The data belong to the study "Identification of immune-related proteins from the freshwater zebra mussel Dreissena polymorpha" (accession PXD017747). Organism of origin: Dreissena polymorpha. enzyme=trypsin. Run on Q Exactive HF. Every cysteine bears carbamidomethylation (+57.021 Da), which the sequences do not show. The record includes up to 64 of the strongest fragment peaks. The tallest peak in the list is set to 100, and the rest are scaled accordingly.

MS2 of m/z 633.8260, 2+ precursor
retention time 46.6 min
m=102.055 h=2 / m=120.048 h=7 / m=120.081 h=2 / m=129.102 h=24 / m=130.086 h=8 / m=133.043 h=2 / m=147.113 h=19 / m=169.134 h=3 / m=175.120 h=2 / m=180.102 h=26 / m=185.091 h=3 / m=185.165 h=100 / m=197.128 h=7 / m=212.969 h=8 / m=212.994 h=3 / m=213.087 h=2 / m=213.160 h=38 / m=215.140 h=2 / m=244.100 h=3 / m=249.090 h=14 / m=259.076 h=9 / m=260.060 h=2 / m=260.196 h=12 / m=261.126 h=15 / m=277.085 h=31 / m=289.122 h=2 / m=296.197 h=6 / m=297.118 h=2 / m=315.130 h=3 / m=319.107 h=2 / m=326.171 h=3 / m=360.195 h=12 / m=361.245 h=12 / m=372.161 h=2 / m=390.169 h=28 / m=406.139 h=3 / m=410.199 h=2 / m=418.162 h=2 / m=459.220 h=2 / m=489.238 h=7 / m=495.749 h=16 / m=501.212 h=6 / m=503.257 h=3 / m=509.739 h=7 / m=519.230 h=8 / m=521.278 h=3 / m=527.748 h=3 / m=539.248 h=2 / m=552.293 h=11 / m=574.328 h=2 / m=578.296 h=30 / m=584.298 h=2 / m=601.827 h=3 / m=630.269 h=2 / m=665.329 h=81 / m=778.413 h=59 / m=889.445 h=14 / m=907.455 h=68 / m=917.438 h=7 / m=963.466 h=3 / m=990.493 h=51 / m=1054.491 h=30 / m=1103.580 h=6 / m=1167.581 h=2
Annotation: 102.055: imm(E) | 129.102: y1-H2O | 130.086: y1-NH3 | 133.043: imm(C(cam)) | 147.113: y1 | 185.165: a2 | 197.128: int TL-H2O | 213.160: b2 | 215.140: int TL | 249.090: int M(ox)E-CO | 259.076: int M(ox)E-H2O | 260.196: y2 | 261.126: int LM(ox) | 277.085: int M(ox)E | 296.197: b3-CH4SO | 319.107: int GCT | 360.195: b3 | 361.245: y3 | 372.161: int LM(ox)E-H2O | 390.169: int LM(ox)E | 406.139: int SGCT | 489.238: b4 | 495.749: y9-CH4SO^2 | 503.257: int LM(ox)EL | 521.278: y4 | 527.748: y9^2 | 578.296: y5 | 601.827: precursor-CH4SO^2 | 665.329: y6 | 778.413: y7 | 889.445: y8-H2O | 907.455: y8 | 990.493: y9-CH4SO | 1054.491: y9 | 1103.580: y10-CH4SO | 1167.581: y10
First choice: VLM(ox)ELSGCTLK [99%]
Chemical formula: C53H95N13O18S2
Monoisotopic mass: 1265.6359 Da
Error: +1.2 ppm
Backbone bonds with an ion: 10 of 10
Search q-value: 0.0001
Species: Dreissena polymorpha
Measured neutral mass: 1265.637 Da